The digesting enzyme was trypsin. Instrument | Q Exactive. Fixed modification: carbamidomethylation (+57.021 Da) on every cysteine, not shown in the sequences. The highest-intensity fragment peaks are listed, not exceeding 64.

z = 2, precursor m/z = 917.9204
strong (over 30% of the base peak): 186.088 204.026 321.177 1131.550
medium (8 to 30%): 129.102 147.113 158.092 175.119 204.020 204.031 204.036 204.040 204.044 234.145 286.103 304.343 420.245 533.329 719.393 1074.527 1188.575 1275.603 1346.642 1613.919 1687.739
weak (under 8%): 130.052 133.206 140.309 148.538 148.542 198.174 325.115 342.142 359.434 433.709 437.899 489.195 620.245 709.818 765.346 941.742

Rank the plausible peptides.
* NASSEASGGPEEGELVSSK	0.99

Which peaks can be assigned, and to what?
ion	m/z
y1-18	129.102
y1	147.113
a2	158.092
b2	186.088
y2	234.145
y3	321.177
b4-18	342.142
y4	420.245
b5	489.195
y5	533.329
y7	719.393
y10	1074.527
y11	1131.550
y12	1188.575
y13	1275.603
y14	1346.642